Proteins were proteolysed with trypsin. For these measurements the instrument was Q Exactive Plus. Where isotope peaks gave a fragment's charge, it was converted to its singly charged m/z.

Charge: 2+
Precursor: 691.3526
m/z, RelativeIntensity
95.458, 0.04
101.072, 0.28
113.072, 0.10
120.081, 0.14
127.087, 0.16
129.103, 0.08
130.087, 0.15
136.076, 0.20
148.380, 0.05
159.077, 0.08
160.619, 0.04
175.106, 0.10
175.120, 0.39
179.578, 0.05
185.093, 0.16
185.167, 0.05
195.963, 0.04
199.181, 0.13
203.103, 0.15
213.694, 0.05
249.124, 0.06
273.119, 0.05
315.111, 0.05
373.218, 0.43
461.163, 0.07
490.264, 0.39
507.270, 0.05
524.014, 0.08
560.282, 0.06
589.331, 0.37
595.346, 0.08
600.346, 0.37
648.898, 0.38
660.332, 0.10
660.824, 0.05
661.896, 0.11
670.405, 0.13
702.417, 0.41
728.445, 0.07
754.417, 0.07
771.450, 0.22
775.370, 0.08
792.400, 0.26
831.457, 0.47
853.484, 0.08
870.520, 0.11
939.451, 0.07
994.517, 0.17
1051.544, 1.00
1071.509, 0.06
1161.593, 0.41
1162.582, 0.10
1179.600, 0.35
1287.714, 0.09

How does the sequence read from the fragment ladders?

Precursor: m/z 691.3526; charge: 2+; neutral mass: 1380.691 Da.

In the y series, reading runs from the C-terminus and begins at water plus a proton (19.018):
y1 175.120: +156.102 = R
y? 490.264: +315.144 = an unread stretch
y? 589.331: +99.067 = V
y? 702.417: +113.086 = L/I
y? 831.457: +129.040 = E
y? 994.517: +163.060 = Y
y? 1051.544: +57.027 = G
y? 1179.600: +128.056 = Q
MH+ minus the last y ion: 202.10 = tentatively T + T

The steps fix <202.10>QGYELV<315.144>R, where a mass stands for residues that they leave open. L = Leu or Ile.

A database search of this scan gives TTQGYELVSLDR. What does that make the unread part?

Gap 202.10 -> TT (202.095)
Gap 315.144 -> SLD (315.143)
Calculated mass 1380.689 Da; observed 1380.691 Da.

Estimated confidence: almost certain
Assigned peaks: 175.120 [y1 +R]; 490.264 [y4 +SLD]; 589.331 [y5 +V]; 702.417 [y6 +L]; 831.457 [y7 +E]; 994.517 [y8 +Y]; 1051.544 [y9 +G]; 1179.600 [y10 +Q]; 203.103 [b2 +TT]; 273.119 [y2-NH3]; 1161.593 [y10-H2O]; 1162.582 [y10-NH3]; 185.093 [b2-H2O]; 775.370 [b7-H2O]; 175.106 [a2]; 101.072 [immonium Q]; 136.076 [immonium Y]